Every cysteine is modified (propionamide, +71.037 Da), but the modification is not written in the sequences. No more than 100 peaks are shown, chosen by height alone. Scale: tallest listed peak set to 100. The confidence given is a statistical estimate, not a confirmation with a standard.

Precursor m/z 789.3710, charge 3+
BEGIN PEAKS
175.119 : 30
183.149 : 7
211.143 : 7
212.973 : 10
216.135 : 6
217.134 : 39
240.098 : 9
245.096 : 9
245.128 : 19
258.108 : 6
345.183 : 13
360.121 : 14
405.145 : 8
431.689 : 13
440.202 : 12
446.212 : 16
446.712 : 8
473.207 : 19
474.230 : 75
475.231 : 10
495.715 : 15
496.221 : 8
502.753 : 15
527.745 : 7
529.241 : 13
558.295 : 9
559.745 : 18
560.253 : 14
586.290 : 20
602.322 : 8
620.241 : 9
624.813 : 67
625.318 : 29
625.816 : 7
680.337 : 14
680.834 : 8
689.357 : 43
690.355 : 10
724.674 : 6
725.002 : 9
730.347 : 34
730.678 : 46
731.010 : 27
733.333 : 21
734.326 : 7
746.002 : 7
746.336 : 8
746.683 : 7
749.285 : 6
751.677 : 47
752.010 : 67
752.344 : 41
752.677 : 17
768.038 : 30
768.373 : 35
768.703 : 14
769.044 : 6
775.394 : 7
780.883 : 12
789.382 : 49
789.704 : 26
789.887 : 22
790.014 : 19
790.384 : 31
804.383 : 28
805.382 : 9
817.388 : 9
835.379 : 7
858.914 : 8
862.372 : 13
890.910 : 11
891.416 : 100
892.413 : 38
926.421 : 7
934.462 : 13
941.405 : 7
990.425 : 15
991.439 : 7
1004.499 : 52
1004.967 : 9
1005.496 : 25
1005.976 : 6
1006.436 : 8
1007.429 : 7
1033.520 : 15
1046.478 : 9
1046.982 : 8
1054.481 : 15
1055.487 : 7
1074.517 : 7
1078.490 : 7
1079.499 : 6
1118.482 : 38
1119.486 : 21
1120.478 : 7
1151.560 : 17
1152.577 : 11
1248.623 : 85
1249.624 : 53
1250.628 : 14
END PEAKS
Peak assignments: 175.119 is y1 +R, 474.230 is y4 +PSD, 602.322 is y5 +K, 689.357 is y6 +S, 345.183 is y6^2+, 804.383 is y7 +D, 891.416 is y8 +S, 446.212 is y8^2+, 1004.499 is y9 +L, 502.753 is y9^2+, 1151.560 is y10 +F, 1248.623 is y11 +P, 624.813 is y11^2+, 817.388 is y14^2+ +EQQ, 890.910 is y15^2+ +M[Oxidation], 1004.967 is y17^2+ +DI, 1078.490 is y18^2+ +M[Oxidation], 751.677 is y19^3+ +P, 211.143 is b2 +IP, 473.207 is b4 +M[Oxidation]D, 586.290 is b5 +I, 733.333 is b6 +M[Oxidation], 862.372 is b7 +E, 990.425 is b8 +Q, 1118.482 is b9 +Q, 680.337 is y12-17^2+, 858.914 is y15-64^2+, 1046.478 is y18-64^2+, 926.421 is b8-64, 1054.481 is b9-64, 183.149 is a2, 558.295 is a5, 768.038 is p-64^3+, 216.135 is int. SK, 217.134 is int. PF-28, 240.098 is int. EQ-18, 245.096 is int. PM[Oxidation], 245.128 is int. PF, 258.108 is int. EQ, 360.121 is int. PM[Oxidation]D, 405.145 is int. M[Oxidation]EQ, 620.241 is int. PM[Oxidation]DIM[Oxidation], 749.285 is int. PM[Oxidation]DIM[Oxidation]E, 446.712 is y8^2+ isotope, 475.231 is y4 isotope, 625.318 is y11^2+ isotope, 625.816 is y11^2+ 2nd isotope, 680.834 is y12-17^2+ isotope, 690.355 is y6 isotope, 752.010 is y19^3+ isotope, 752.344 is y19^3+ 2nd isotope, 752.677 is y19^3+ 3rd isotope, 768.373 is p-64^3+ isotope, 768.703 is p-64^3+ 2nd isotope, 769.044 is p-64^3+ 3rd isotope, 805.382 is y7 isotope, 892.413 is y8 isotope, 1005.496 is y9 isotope, 1046.982 is y18-64^2+ isotope, 1055.487 is b9-64 isotope, 1119.486 is b9 isotope, 1249.624 is y11 isotope, 1250.628 is y11 2nd isotope
Top candidate: IPM[Oxidation]DIM[Oxidation]EQQPFLSDSKPSDR (firm, 99%)
Modified residues: oxidation on M3 and oxidation on M6
Formula: C100H160N26O36S2
Monoisotopic mass: 2365.0930 Da
Precursor mass error: -0.8 ppm
Intensity explained: 73%
Cleavages seen: 17 of 19
Protein: Electrogenic sodium bicarbonate cotransporter 1 (SLC4A4, Q9GL77)
Position in protein: 1047-1066
Order not shown by the fragments: P17-D19

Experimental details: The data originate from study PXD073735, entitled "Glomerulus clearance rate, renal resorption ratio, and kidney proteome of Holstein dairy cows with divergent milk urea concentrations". The sample was prepared from Bos taurus. The sample: strain: German Holstein; material: kidney cortex and medulla; medium: total mixed ration, 15% crude protein. Peptides were generated by digestion with trypsin. Note that the instrument was Q Exactive HF.